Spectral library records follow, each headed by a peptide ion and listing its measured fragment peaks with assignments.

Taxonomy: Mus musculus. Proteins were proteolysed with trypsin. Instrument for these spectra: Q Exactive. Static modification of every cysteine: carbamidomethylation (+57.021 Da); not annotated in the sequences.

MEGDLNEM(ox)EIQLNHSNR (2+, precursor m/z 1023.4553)
233.096  9 "a2"
261.090  21 "b2"
296.325  10
313.084  13
376.194  66 "y3"
433.139  17 "b4"
513.254  46 "y4"
627.296  64 "y5"
740.378  85 "y6"
851.414  14 "y7-NH3"
861.419  20
868.438  100 "y7"
981.523  43 "y8"
991.445  15
991.958  37
1110.567  48 "y9"
1193.600  43 "y10-CH4SO"
1323.636  16
1436.684  32 "y12-CH4SO"
Confidence: 99%

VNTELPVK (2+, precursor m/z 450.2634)
130.087  12 "y1-NH3"
136.076  3
141.103  1
142.123  2
143.118  6
147.113  25 "y1"
167.093  2
169.097  17
169.134  20 "int. PV-CO"
171.113  2
175.119  10
183.150  2 "int. LP-CO"
185.092  1
185.165  3
186.124  2 "a2"
187.145  2
197.092  14 "b2-NH3"
197.129  15 "int. PV"
198.088  1 "int. NT-H2O"
198.124  1
199.072  1
199.108  2
203.103  2 "int. TE-CO"
208.953  6
210.950  3
211.145  2 "int. LP"
213.087  2 "int. TE-H2O"
214.119  14 "b2"
215.140  3
216.098  13 "int. NT"
227.102  2
228.171  1 "y2-H2O"
231.098  11 "int. TE"
246.182  8 "y2"
254.113  2
264.174  2
270.182  2
310.213  2 "int. LPV"
312.178  2
325.224  2 "y3-H2O"
327.130  3 "int. NTE-H2O"
328.113  2
336.890  2
343.234  100 "y3"
344.182  3 "int. TEL"
345.141  6 "int. NTE"
347.167  2
369.213  8
378.847  2
391.724  15 "y7-H2O++"
392.718  2
395.194  2
409.173  3
432.745  2
440.214  3
448.216  4
456.318  38 "y4"
458.224  2 "int. NTEL"
468.723  2
469.223  2
492.245  2
519.254  14
539.282  2 "b5-H2O"
567.352  2 "y5-H2O"
583.332  9
585.361  10 "y5"
611.341  2
613.311  3
632.336  12
674.419  3
686.408  50 "y6"
696.396  4
731.405  6
742.352  6
766.404  3
782.441  14 "y7-H2O"
783.426  35 "y7-NH3"
800.452  37 "y7"
Confidence: 99%

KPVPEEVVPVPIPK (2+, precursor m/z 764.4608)
130.087  2 "y1-NH3"
147.113  11 "y1"
157.134  12
169.134  7 "int. PV-CO"
183.150  8 "int. PI-CO"
197.129  7 "int. PV"
199.108  1 "int. PE-CO"
209.129  4 "b2-NH3"
211.144  6 "int. PI"
226.155  24 "b2"
227.103  5 "int. PE"
227.139  1 "y2-NH3"
231.062  1
242.150  1
244.166  100 "y2"
248.161  4
290.187  9
294.182  4 "int. PVP"
307.213  23 "b3-H2O"
308.197  6 "b3-NH3"
325.224  25 "b3"
329.146  1
344.147  2
356.146  9 "int. PEE"
357.249  2 "y3"
379.270  4
388.671  1
407.266  2 "int. PVPI"
415.234  6
421.184  1
427.219  4
439.248  2
453.725  2
454.303  21 "y4"
455.214  14 "int. VPEE"
479.273  2 "b9-H2O++"
488.279  6 "b9++"
521.346  2
526.288  2
535.361  2
536.807  2
537.816  2 "b10++"
552.266  1 "int. PVPEE"
553.273  2
554.282  15 "int. PEEVV"
559.748  1
568.751  2
586.844  2
602.354  4 "y11++"
624.333  2
650.424  18 "y6"
651.336  7 "int. PVPEEV"
675.406  4
680.365  2 "b6"
731.481  2
749.492  2 "y7"
750.403  10
755.456  2 "parent-H2O++"
755.954  2 "parent-NH3++"
756.455  4
762.241  2
776.335  1
779.430  11 "b7"
803.497  2
848.566  2 "y8"
849.476  2
860.495  2 "b8-H2O"
861.478  5 "b8-NH3"
869.757  1
878.500  36 "b8"
946.557  2
960.541  2
961.545  2
975.555  2 "b9"
976.553  4
977.605  2 "y9"
1047.564  2
1057.600  2 "b10-NH3"
1074.622  37 "b10"
1120.473  2
1171.667  4 "b11"
1176.607  2
1203.700  28 "y11"
1247.650  6
1256.765  8 "a12"
1267.746  2
1284.762  36 "b12"
1302.770  4 "y12"
1358.695  2
Confidence: 99%